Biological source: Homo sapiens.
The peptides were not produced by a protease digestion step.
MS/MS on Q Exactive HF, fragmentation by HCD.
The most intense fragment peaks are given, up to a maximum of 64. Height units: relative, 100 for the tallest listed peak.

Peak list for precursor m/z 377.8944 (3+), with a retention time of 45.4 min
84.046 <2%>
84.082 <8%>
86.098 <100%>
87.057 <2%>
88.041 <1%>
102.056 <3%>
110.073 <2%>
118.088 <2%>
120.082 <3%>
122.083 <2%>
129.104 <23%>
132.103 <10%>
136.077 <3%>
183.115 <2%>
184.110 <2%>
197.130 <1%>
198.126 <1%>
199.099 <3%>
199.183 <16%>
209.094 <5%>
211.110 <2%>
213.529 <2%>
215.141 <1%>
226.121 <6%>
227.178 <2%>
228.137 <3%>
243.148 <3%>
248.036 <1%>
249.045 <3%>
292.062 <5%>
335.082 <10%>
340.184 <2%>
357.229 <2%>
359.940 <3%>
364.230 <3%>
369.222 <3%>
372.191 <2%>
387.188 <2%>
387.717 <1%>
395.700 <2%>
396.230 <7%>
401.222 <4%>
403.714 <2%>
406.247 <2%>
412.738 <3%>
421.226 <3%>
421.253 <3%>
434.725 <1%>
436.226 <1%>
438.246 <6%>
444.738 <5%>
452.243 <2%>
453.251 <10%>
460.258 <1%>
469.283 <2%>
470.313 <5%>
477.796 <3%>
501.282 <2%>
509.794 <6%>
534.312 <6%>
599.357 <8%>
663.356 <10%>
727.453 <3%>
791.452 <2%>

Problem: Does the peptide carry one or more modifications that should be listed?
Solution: Yes, it carries oxidation on M7.

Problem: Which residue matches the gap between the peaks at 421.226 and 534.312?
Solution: Observed 113.086, residue mass 113.084, matched to leucine or isoleucine (L/I).

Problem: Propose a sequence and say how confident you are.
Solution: LLNKEIM[Oxidation]RV
Confidence: 99%

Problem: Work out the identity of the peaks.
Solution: 118.088 = y1, 421.226 = y3, 534.312 = y4, 663.356 = y5, 791.452 = y6, 396.230 = y6++, 453.251 = y7++, 509.794 = y8++, 227.178 = b2, 357.229 = y3-CH4SO, 470.313 = y4-CH4SO, 599.357 = y5-CH4SO, 727.453 = y6-CH4SO, 364.230 = y6-CH4SO++, 387.717 = y6-NH3++, 421.253 = y7-CH4SO++, 444.738 = y7-NH3++, 477.796 = y8-CH4SO++, 501.282 = y8-NH3++, 199.183 = a2, 228.137 = LN internal, 243.148 = NK internal, 372.191 = NKE internal, 84.046 = immonium E-H2O, 84.082 = immonium K-NH3, 86.098 = immonium L/I, 87.057 = immonium N, 102.056 = immonium E

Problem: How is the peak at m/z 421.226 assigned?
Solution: m/z 421.226 is identified as y3, representing the last 3 residues (MRV), charge 1+.